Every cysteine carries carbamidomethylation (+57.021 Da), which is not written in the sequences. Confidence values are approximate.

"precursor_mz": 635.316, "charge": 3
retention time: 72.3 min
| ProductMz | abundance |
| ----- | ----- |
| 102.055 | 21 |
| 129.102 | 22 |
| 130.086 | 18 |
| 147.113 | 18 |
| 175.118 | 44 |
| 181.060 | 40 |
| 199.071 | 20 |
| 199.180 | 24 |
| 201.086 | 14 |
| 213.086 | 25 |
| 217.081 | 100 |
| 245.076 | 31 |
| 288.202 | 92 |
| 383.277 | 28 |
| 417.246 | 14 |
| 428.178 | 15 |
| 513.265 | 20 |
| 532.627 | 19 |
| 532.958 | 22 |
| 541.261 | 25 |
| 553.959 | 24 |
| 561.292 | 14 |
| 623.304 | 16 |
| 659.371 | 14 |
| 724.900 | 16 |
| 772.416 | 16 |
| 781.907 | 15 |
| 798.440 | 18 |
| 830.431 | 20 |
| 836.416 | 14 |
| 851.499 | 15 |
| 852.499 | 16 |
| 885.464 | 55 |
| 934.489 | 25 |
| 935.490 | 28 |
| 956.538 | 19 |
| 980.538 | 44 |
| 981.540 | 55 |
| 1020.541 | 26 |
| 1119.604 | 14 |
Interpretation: DEPDTNLVALM[+15.9949]KEEGVK - 0.90
PTMs: oxidation on M11 | Calculated mass: 1902.9245 Da | Intensity explained: 40% | Backbone bonds with an ion: 7 of 16 | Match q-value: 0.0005 | From protein: Activator of 90 kDa heat shock protein ATPase homolog 1 (AHSA1, O95433) | Organism: Homo sapiens | Order not fixed by the main ion series: D1-E2, D4-L7, A9-L10, M11-K12, E13-V16
Labelled peaks:
imm(E) 102.06
y1-H2O+ 129.10
y1-NH3+ 130.09
y1+ 147.11
a2+ 217.08
b2+ 245.08
int(PDTN) 428.18
int(PDTNL) 541.26
y15+++ 553.96
y5+ 561.29
y7-CH4SO+ 772.42
y14++ 781.91
y15-CH4SO++ 798.44
y15++ 830.43
y7+ 836.42
y9-CH4SO+ 956.54
y9+ 1020.54
y10+ 1119.60

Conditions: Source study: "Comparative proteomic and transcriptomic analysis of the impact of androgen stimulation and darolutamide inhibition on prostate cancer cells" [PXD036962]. Organism: Homo sapiens. Conditions of this sample: strain: VCaP; material: prostate cancer cell line. Digestion: trypsin. Tandem mass spectra were obtained on Q Exactive Plus by means of HCD fragmentation.